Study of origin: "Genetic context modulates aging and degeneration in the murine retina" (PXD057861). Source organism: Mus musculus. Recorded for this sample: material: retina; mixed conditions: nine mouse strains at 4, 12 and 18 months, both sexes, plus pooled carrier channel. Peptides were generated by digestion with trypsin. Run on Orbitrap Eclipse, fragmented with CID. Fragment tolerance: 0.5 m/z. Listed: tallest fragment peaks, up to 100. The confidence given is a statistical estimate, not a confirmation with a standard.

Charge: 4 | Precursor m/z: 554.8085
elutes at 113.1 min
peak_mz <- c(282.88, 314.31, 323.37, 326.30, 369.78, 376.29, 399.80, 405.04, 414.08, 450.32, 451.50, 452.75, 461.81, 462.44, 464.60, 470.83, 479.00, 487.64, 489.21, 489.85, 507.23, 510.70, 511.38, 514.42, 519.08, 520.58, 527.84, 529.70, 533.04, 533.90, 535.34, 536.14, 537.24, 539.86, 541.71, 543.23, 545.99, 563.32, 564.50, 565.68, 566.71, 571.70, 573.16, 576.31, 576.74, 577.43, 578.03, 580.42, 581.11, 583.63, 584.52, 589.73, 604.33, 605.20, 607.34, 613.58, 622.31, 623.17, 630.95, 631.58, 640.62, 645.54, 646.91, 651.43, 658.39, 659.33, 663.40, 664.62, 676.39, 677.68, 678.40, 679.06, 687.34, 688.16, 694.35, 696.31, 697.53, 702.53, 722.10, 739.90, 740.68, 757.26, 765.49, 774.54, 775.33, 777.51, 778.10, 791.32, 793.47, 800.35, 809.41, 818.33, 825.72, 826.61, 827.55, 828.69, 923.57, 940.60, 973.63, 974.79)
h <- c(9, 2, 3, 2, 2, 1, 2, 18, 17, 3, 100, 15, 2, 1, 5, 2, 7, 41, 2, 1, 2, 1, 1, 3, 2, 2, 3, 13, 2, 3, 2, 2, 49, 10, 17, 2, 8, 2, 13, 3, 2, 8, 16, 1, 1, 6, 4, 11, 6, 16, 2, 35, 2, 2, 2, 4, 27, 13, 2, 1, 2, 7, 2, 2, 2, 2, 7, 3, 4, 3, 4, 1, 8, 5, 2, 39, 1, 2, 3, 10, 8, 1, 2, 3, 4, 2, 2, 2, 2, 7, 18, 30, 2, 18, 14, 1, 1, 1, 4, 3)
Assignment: (tmtpro)-AISSYFVSTMSSSIK(tmtpro)
Certainty: almost certain, 99%
Modified residues: a TMTpro tag on the N-terminus and a TMTpro tag on K15 | Intensity explained: 48%
Annotated peaks:
y1 +K(tmtpro) 451.50
y2 +I 564.50
y2^2 282.88
y3 +S 651.43
y7^2 529.70
y8^2 +S 573.16
b4 663.40
b5 +Y 826.61
b6 +F 973.63
b6^2 487.64
b7^2 +V 537.24
b8^2 +S 580.42
b11^2 +TMS 739.90
b4-18 645.54
y9^2 or b9-18^2 622.31
y10^2 or b10^2 696.31
y2+i 565.68
b6+i 974.79